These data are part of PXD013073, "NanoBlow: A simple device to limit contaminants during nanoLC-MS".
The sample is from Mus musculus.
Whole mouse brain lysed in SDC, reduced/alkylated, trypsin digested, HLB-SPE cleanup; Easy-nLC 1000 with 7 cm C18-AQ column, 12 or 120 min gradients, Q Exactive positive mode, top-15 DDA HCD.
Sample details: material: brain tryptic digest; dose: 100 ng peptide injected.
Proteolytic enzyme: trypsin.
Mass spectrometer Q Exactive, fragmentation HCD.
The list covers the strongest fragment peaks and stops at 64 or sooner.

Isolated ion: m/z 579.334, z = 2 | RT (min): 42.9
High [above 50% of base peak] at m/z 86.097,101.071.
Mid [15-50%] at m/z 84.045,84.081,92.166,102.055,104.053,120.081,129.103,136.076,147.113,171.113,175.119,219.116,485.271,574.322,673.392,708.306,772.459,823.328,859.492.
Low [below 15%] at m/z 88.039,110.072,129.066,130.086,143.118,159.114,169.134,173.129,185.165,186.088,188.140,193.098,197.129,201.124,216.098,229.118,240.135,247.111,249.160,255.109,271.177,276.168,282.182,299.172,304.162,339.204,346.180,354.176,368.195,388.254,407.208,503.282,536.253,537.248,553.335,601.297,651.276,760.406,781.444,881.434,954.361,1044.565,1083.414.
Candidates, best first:
* LGQSVVADQLK	near certain, 99%
Calculated mass: 1156.6452 Da
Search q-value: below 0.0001
Protein: Adenylate cyclase type 9 (Adcy9, P51830)
Taxon: Mus musculus
Stretches of unproven order: Q9-L10
Ion assignments: 84.045 immonium Q-NH3, 84.081 immonium K-NH3, 86.097 immonium L/I, 88.039 immonium D, 101.071 immonium Q, 129.103 y1-H2O, 130.086 y1-NH3, 143.118 a2, 147.113 y1, 171.113 b2, 271.177 a3, 299.172 b3, 368.195 b4-H2O, 388.254 y3, 485.271 b5, 503.282 y4, 574.322 y5, 673.392 y6, 772.459 y7, 859.492 y8, 881.434 b9-NH3, 1044.565 y10
Likely co-fragmented peptide: VEKPVVEMDGDEMTR, charge 3, m/z 578.94; its peaks: 175.119 y1, 229.118 b2, 276.168 y2, 407.208 y3, 536.253 y4, 553.335 b5, 651.276 y5, 781.444 b7, 823.328 y7, 954.361 y8, 1083.414 y9